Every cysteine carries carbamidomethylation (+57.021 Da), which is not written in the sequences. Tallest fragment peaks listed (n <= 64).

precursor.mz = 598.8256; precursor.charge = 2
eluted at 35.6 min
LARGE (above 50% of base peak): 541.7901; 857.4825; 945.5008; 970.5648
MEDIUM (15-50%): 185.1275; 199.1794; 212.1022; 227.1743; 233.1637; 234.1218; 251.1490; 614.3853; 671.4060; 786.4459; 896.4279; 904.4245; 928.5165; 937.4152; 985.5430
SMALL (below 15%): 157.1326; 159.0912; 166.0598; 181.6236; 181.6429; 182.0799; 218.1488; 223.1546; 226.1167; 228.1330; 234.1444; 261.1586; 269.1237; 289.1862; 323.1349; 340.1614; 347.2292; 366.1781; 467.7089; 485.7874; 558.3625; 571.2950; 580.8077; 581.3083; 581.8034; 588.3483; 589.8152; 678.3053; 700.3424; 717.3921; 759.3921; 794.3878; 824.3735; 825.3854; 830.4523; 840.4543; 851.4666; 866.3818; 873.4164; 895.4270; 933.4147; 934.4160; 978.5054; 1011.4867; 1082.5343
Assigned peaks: 159.0912: imm. W | 212.1022: b2 | 226.1167: internal PGA | 234.1444: y2 | 269.1237: b3 | 323.1349: b4-NH3 | 340.1614: b4 | 347.2292: y3 | 589.8152: prec-H2O²⁺ | 614.3853: y6 | 671.4060: y7 | 840.4543: y8-NH3 | 857.4825: y8 | 928.5165: y9 | 985.5430: y10
Possible identities: {"NPGAWGPGIISK": "99%"}
Formula: C55H85N15O15
Monoisotopic mass: 1195.6350 Da
Mass error: +1.4 ppm
Intensity explained: 26%
Protein: Arginine permease CAN1 (CAN1, P04817)
Residues: 265-276
Taxon: Saccharomyces cerevisiae
Order not shown by the fragments: N1-P2, P7-I9, S11-K12
Looks chimeric with: LHDLEWIAAK [z=2] - 218.1488: y2 | 251.1490: b2 | 289.1862: y3 | 366.1781: b3 | 588.3483: y5 | 717.3921: y6 | 945.5008: y8 | 978.5054: b8

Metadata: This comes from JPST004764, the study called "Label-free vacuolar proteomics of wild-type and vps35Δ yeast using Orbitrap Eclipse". Biological source: Saccharomyces cerevisiae. Recorded for this sample: strain: BY4741; material: isolated vacuoles; genotype: vps35 deletion; time: stationary phase. Proteins were subjected to digestion with trypsin. Spectra were recorded on Orbitrap Eclipse using HCD fragmentation.